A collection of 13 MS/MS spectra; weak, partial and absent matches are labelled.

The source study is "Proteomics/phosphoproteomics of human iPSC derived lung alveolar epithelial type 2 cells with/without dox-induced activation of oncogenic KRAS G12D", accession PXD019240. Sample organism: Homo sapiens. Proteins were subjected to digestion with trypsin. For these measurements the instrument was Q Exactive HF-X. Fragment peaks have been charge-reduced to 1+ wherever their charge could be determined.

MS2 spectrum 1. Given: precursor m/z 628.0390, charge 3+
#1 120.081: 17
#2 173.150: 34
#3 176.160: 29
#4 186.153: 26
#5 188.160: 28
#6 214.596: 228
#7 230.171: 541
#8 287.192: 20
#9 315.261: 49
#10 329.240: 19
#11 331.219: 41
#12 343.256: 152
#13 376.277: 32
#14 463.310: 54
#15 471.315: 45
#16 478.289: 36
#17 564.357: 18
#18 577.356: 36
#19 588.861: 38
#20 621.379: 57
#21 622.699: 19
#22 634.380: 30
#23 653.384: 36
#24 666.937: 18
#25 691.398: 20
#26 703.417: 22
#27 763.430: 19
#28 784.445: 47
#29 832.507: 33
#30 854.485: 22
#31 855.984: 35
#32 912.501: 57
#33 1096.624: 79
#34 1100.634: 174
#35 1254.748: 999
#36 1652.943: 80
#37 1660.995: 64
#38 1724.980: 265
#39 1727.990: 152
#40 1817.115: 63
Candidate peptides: {"[+229.1629]-TFVEAGK[+229.1629]NNSK[+229.1629]": "90%"}
Modifications: a TMT 6/10/11-plex tag on the N-terminus, a TMT 6/10/11-plex tag on K7 and a TMT 6/10/11-plex tag on K11
Protein: BRCA2 and CDKN1A-interacting protein (BCCIP, Q9P287)
Marked peaks: 120.081 = immonium F | 230.171 = intact tag | 331.219 = b1 | 376.277 = y1 | 463.310 = y2 | 478.289 = b2 | 577.356 = b3 | 588.861 = y7^2+ | 653.384 = b8^2+ | 691.398 = y4

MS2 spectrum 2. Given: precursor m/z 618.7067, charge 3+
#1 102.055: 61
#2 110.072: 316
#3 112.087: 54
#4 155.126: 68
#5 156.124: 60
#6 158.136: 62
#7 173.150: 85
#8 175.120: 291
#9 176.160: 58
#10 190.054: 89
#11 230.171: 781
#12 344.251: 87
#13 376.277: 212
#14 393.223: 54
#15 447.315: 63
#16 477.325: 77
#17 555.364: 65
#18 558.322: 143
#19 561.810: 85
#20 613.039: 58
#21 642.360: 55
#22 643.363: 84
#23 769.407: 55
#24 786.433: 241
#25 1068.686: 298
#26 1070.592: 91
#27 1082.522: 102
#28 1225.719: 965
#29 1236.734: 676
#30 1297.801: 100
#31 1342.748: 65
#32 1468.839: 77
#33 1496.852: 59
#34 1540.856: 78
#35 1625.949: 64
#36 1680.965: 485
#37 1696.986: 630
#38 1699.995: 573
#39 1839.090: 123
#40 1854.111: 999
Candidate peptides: {"[+229.1629]-RGDLDK[+229.1629]AYTK[+229.1629]": "90%"}
Modifications: a TMT 6/10/11-plex tag on the N-terminus, a TMT 6/10/11-plex tag on K6 and a TMT 6/10/11-plex tag on K10
Protein: Exocyst complex component 1 (EXOC1, Q9NV70)
Marked peaks: 112.087 = immonium R-NH3 | 230.171 = intact tag | 376.277 = y1 | 477.325 = y2 | 558.322 = b3 | 613.039 = prec-NH3^3+ | 769.407 = b5-NH3 | 786.433 = b5 | 1068.686 = y5 | 1468.839 = y9 | 1854.111 = prec

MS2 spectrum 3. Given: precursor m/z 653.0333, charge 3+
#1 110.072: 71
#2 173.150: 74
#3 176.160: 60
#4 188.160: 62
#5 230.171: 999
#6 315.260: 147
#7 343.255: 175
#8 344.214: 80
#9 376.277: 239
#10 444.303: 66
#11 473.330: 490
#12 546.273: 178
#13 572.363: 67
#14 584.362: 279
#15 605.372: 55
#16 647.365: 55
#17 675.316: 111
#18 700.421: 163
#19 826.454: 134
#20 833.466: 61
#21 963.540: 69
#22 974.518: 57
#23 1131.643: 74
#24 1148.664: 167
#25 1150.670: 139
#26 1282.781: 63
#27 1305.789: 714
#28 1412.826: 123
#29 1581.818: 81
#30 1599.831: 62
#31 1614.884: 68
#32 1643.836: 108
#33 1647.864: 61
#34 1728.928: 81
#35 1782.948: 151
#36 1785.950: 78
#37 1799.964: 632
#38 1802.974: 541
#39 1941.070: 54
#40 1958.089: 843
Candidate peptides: {"[+229.1629]-NSDEVK[+229.1629]SSFEK[+229.1629]": "90%"}
Modifications: a TMT 6/10/11-plex tag on the N-terminus, a TMT 6/10/11-plex tag on K6 and a TMT 6/10/11-plex tag on K11
Protein: U3 small nucleolar ribonucleoprotein protein MPP10 (MPHOSPH10, O00566)
Marked peaks: 230.171 = intact tag | 344.214 = b1 | 376.277 = y1 | 546.273 = b3 | 647.365 = prec-NH3^3+ | 675.316 = b4 | 826.454 = y5 | 1131.643 = b6 | 1282.781 = y7 | 1581.818 = b10

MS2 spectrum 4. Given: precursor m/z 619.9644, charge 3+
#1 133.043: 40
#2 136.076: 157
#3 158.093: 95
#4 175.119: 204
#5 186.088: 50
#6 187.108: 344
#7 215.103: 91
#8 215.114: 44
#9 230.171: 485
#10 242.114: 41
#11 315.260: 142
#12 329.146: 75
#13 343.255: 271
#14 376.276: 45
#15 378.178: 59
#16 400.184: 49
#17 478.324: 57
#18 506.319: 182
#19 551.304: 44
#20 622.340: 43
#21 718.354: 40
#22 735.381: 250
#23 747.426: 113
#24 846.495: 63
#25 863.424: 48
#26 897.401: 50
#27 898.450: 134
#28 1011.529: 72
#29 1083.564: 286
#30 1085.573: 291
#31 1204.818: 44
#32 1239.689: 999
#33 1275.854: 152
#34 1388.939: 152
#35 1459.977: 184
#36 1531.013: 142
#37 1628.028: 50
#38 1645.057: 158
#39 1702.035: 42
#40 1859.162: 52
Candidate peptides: {"[+229.1629]-FSSAC[+57.0215]DVGGC[+57.0215]TGALAR": "90%"}
Modifications: a TMT 6/10/11-plex tag on the N-terminus, carbamidomethylation on C5 and carbamidomethylation on C10
Protein: Probable bifunctional dTTP/UTP pyrophosphatase/methyltransferase protein (ASMTL, O95671)
Marked peaks: 133.043 = immonium C(cam) | 158.093 = y1-NH3 | 175.119 = y1 | 230.171 = intact tag | 551.304 = b3 | 622.340 = b4 | 897.401 = b6

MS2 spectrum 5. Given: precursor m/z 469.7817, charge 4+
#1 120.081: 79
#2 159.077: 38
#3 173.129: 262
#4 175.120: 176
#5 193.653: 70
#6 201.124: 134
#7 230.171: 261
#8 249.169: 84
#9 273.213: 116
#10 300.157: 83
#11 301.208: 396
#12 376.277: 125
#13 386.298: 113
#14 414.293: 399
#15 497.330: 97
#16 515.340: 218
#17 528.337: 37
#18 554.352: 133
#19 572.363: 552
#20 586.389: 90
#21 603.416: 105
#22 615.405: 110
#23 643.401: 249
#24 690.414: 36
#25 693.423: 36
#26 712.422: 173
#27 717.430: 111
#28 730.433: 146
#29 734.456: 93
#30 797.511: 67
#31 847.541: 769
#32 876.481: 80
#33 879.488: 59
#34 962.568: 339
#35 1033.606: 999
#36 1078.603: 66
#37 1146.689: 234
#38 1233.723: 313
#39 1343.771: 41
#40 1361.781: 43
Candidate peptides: {"[+229.1629]-AITGASLADIMAK[+229.1629]R": "99%"}
Modifications: a TMT 6/10/11-plex tag on the N-terminus and a TMT 6/10/11-plex tag on K13
Protein: Large ribosomal subunit protein eL24 (RPL24, P83731)
Marked peaks: 159.077 = int(TG) | 173.129 = int(SL-CO) | 175.120 = y1 | 201.124 = int(SL) | 230.171 = intact tag | 273.213 = a1 | 300.157 = int(LAD) | 301.208 = b1 | 386.298 = a2 | 414.293 = b2 | 497.330 = b3-H2O | 515.340 = b3 | 554.352 = b4-H2O | 572.363 = b4 | 586.389 = y3-NH3 | 603.416 = y3 | 615.405 = a5 | 643.401 = b5 | 712.422 = b6-H2O | 717.430 = y4-NH3 | 730.433 = b6 | 734.456 = y4 | 847.541 = y5 | 962.568 = y6 | 1033.606 = y7 | 1146.689 = y8 | 1233.723 = y9 | 1343.771 = y11-H2O | 1361.781 = y11

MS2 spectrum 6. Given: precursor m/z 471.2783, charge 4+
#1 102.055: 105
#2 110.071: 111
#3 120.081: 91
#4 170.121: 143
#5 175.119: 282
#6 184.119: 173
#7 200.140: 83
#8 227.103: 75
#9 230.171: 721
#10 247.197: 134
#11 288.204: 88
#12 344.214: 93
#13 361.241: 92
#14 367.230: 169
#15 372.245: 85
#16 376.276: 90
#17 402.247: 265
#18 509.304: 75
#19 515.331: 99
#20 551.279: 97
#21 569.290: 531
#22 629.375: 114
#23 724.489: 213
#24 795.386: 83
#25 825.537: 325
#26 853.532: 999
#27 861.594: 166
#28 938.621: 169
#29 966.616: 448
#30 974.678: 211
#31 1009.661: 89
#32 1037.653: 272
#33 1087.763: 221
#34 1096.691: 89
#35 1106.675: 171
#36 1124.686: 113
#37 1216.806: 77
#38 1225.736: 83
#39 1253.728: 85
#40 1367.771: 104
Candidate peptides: {"[+229.1629]-HK[+229.1629]ELASENINLR": "99%"}
Modifications: a TMT 6/10/11-plex tag on the N-terminus and a TMT 6/10/11-plex tag on K2
Protein: Pleckstrin homology-like domain family B member 2 (PHLDB2, Q86SQ0)
Marked peaks: 102.055 = immonium E | 110.071 = immonium H | 175.119 = y1 | 184.119 = b1^2+ | 230.171 = intact tag | 288.204 = y2 | 367.230 = b1 | 402.247 = y3 | 515.331 = y4 | 629.375 = y5 | 724.489 = b2 | 825.537 = a3 | 853.532 = b3 | 938.621 = a4 | 966.616 = b4 | 1009.661 = a5 | 1037.653 = b5 | 1096.691 = a6 | 1106.675 = b6-H2O | 1124.686 = b6 | 1225.736 = a7 | 1253.728 = b7 | 1367.771 = b8

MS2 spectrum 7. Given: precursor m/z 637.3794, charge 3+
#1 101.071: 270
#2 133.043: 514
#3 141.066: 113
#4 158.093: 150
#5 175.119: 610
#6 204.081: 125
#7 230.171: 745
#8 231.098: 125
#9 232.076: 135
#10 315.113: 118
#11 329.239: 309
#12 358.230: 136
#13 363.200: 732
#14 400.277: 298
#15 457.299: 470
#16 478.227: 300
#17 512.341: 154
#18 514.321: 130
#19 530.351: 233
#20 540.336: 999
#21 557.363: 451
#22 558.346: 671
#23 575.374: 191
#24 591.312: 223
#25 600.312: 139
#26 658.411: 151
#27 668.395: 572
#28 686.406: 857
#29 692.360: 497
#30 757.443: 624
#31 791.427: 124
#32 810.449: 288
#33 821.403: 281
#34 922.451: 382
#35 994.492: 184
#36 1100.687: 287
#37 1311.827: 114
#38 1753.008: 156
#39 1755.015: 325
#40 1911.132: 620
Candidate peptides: {"[+229.1629]-QANSLK[+229.1629]PLPGEAAR": "90%"}
Modifications: a TMT 6/10/11-plex tag on the N-terminus and a TMT 6/10/11-plex tag on K6
Protein: BTB/POZ domain-containing protein KCTD18 (KCTD18, Q6PI47)
Marked peaks: 101.071 = immonium Q | 158.093 = y1-NH3 | 175.119 = y1 | 230.171 = intact tag | 358.230 = b1 | 600.312 = y6 | 810.449 = y8 | 1100.687 = b6

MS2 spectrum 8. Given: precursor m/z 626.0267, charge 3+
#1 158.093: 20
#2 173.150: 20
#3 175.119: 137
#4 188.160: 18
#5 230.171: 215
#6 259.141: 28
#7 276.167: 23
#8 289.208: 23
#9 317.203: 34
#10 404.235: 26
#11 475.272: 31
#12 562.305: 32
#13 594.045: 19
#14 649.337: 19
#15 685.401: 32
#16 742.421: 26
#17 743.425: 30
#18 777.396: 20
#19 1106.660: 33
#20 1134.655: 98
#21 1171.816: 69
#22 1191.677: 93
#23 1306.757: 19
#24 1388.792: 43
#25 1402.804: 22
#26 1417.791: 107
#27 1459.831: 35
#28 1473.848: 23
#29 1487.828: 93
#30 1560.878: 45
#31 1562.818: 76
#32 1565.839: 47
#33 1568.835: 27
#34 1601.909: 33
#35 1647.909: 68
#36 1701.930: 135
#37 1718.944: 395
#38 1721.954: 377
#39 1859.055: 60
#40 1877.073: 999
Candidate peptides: {"[+229.1629]-SSASSQK[+229.1629]GPQALTR": "99%"}
Modifications: a TMT 6/10/11-plex tag on the N-terminus and a TMT 6/10/11-plex tag on K7
Protein: Centrosomal protein of 170 kDa protein B (CEP170B, Q9Y4F5)
Marked peaks: 158.093 = y1-NH3 | 175.119 = y1 | 230.171 = intact tag | 259.141 = y2-NH3 | 276.167 = y2 | 289.208 = a1 | 317.203 = b1 | 404.235 = b2 | 475.272 = b3 | 562.305 = b4 | 649.337 = b5 | 685.401 = y6 | 742.421 = y7 | 777.396 = b6 | 1106.660 = a7 | 1134.655 = b7 | 1191.677 = b8 | 1459.831 = a11 | 1487.828 = b11

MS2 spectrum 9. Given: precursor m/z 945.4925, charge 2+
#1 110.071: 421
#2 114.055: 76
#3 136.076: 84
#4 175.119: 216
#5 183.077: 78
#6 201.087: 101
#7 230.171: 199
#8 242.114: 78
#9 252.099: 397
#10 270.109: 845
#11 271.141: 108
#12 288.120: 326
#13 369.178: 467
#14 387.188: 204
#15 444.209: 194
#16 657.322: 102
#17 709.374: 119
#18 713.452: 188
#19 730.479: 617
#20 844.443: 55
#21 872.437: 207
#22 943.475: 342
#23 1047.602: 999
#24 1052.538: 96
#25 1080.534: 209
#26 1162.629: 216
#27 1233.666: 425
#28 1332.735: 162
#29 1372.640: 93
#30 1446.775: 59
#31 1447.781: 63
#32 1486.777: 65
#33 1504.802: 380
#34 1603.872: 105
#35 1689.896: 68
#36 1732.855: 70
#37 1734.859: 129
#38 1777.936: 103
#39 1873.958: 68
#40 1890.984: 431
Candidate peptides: {"[+42.0106]-ASSVGNVADSTEPTK[+229.1629]R": "99%"}
Modifications: acetylation on the N-terminus and a TMT 6/10/11-plex tag on K15
Protein: UDP-N-acetylglucosamine--peptide N-acetylglucosaminyltransferase 110 kDa subunit (OGT, O15294)
Marked peaks: 114.055 = b1 | 175.119 = y1 | 183.077 = b2-H2O | 201.087 = b2 | 230.171 = intact tag | 270.109 = b3-H2O | 271.141 = int(VGN) | 288.120 = b3 | 369.178 = b4-H2O | 387.188 = b4 | 444.209 = b5 | 657.322 = b7 | 713.452 = y4-NH3 | 730.479 = y4 | 1047.602 = y7 | 1162.629 = y8 | 1233.666 = y9 | 1332.735 = y10 | 1446.775 = y11 | 1447.781 = y11 M+1 | 1486.777 = y12-NH3 | 1689.896 = y14

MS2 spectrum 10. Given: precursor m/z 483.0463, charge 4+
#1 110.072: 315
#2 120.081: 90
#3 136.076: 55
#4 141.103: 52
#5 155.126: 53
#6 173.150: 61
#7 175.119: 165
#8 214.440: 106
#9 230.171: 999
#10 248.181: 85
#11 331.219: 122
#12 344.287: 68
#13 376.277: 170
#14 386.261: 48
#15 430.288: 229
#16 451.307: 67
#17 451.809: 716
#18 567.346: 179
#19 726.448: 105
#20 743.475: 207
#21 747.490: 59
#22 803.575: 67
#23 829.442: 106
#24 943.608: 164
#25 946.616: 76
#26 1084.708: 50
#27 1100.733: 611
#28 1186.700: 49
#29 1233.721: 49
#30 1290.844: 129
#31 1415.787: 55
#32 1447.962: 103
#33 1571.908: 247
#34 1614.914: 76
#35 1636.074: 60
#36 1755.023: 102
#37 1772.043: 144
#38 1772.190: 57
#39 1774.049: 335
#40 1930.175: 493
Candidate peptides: {"[+229.1629]-TVHFDK[+229.1629]PNRK[+229.1629]": "99%"}
Modifications: a TMT 6/10/11-plex tag on the N-terminus, a TMT 6/10/11-plex tag on K6 and a TMT 6/10/11-plex tag on K10
Protein: RAB11-binding protein RELCH (RELCH, Q9P260)
Marked peaks: 110.072 = immonium H | 120.081 = immonium F | 230.171 = intact tag | 331.219 = b1 | 376.277 = y1 | 430.288 = b2 | 567.346 = b3 | 726.448 = y4-NH3 | 743.475 = y4 | 829.442 = b5 | 1100.733 = y5 | 1186.700 = b6

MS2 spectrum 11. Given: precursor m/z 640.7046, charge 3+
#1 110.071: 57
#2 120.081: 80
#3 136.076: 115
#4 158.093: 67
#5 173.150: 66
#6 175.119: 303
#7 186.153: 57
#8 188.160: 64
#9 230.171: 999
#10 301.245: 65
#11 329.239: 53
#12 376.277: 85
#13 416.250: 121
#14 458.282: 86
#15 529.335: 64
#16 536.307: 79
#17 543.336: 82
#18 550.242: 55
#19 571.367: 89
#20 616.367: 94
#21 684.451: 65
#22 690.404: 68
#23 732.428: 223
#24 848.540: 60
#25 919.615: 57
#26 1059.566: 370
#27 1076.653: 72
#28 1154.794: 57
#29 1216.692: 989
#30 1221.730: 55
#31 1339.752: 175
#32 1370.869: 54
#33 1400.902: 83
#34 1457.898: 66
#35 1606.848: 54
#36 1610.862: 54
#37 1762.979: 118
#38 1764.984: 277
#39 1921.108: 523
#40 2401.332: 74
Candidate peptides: {"[+229.1629]-VELLLK[+229.1629]SESQC[+57.0215]R": "99%"}
Modifications: a TMT 6/10/11-plex tag on the N-terminus, a TMT 6/10/11-plex tag on K6 and carbamidomethylation on C11
Protein: Bifunctional phosphoribosylaminoimidazole carboxylase/phosphoribosylaminoimidazole succinocarboxamide synthetase (PAICS, P22234)
Marked peaks: 158.093 = y1-NH3 | 175.119 = y1 | 230.171 = intact tag | 301.245 = a1 | 329.239 = b1 | 458.282 = b2 | 550.242 = y4 | 571.367 = b3 | 684.451 = b4 | 1154.794 = b6 | 1370.869 = b8 | 1457.898 = b9

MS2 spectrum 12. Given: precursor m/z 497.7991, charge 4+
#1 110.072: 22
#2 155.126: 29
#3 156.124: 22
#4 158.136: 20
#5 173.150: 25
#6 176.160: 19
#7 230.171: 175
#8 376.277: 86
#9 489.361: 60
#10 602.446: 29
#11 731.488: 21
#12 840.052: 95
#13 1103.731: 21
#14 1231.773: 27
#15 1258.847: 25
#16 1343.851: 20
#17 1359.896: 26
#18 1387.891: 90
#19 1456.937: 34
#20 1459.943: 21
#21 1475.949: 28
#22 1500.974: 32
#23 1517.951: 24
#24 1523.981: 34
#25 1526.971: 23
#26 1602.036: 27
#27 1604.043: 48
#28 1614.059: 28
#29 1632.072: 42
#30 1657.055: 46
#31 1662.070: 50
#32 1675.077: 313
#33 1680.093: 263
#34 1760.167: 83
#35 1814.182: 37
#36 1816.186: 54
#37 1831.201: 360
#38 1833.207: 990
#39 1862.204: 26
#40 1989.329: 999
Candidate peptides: {"[+229.1629]-SADSSNLK[+229.1629]THIK[+229.1629]": "60%", "[+229.1629]-TK[+229.1629]NC[+57.0215]FFEIIK[+229.1629] isolated at M+1": "15%"}
More than one peptide fits the precursor and some of the fragments.
Marked peaks, assuming the first: 110.072 = immonium H | 230.171 = intact tag | 376.277 = y1 | 489.361 = y2

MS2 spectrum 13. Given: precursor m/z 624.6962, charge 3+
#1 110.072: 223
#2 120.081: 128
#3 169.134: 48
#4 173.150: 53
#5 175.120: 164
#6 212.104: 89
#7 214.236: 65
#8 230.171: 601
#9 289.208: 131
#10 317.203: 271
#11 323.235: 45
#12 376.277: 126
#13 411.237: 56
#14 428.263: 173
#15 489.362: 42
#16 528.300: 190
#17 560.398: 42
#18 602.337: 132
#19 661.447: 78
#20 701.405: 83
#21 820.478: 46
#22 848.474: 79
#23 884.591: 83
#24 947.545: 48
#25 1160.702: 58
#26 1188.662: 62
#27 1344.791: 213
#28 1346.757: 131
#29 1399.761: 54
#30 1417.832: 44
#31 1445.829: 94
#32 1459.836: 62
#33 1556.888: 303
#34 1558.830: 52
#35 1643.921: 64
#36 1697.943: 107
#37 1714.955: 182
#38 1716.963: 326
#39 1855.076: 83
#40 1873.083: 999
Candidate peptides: {"[+229.1629]-SPNPSFEK[+229.1629]VPVGR": "99%"}
Modifications: a TMT 6/10/11-plex tag on the N-terminus and a TMT 6/10/11-plex tag on K8
Protein: ATP-dependent RNA helicase DHX29 (DHX29, Q7Z478)
Marked peaks: 120.081 = immonium F | 175.120 = y1 | 230.171 = intact tag | 289.208 = a1 | 317.203 = b1 | 411.237 = y4-NH3 | 428.263 = y4 | 528.300 = b3 | 884.591 = y6 | 1160.702 = y8 | 1344.791 = y10